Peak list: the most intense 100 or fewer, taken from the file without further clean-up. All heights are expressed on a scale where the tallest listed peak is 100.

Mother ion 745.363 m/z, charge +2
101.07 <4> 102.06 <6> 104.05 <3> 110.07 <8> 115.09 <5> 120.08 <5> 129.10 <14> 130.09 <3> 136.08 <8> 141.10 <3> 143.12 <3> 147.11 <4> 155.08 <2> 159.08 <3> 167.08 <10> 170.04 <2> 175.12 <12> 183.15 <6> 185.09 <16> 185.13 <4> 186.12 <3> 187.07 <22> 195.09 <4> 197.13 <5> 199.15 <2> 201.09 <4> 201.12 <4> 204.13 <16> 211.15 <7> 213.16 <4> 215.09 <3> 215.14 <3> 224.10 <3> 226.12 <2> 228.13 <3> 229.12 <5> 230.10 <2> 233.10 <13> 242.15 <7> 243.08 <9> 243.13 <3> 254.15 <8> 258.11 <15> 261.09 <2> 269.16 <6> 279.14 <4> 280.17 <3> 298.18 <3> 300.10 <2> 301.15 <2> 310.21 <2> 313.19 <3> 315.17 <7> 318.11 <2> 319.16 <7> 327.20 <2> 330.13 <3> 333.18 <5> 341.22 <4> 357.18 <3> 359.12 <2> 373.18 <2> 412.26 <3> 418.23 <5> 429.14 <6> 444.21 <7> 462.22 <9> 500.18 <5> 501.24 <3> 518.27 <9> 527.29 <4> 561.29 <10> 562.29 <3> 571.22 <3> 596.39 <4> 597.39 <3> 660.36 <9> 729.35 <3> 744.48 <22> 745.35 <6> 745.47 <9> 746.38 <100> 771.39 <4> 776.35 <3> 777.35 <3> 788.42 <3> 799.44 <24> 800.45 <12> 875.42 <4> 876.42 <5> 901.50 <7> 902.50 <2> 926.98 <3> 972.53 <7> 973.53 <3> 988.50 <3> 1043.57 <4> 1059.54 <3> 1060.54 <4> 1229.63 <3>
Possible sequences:
* EMGEAALQVVEEGK, probability 0.99
PTMs: none
Elemental formula: C62H104N16O24S
Calculated mass: 1488.7130 Da
Explained intensity: 32%
Bonds covered: 12 of 13
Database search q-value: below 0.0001
Species: Neurospora crassa
Precursor neutral mass: 1488.711 Da
Ions assigned:
mz,ion
147.11,y1
204.13,y2
333.18,y3
462.22,y4
561.29,y5
660.36,y6
788.42,y7
901.50,y8
972.53,y9
1043.57,y10
1229.63,y12
261.09,b2
318.11,b3
129.10,y1-H2O
130.09,y1-NH3
186.12,y2-H2O
315.17,y3-H2O
444.21,y4-H2O
771.39,y7-NH3
243.08,b2-H2O
300.10,b3-H2O
429.14,b4-H2O
500.18,b5-H2O
571.22,b6-H2O
102.06,a1
233.10,a2
258.11,internal GEA
313.19,internal ALQ
327.20,internal QVV
341.22,internal LQV
412.26,internal ALQV
101.07,imm. Q
104.05,imm. M
562.29,y5 M+1
902.50,y8 M+1
973.53,y9 M+1

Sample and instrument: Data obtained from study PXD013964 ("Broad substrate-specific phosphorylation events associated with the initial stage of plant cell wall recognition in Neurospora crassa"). Taxon: Neurospora crassa. Recorded for this sample: strain: FGSC 2489; genotype: wild type; medium: Vogel's salts, pre-grown on 2% sucrose; treatment: cellobiose; dose: 0.5%; time: 2 minute. The sample was digested using trypsin. The mass spectrometer was Q Exactive.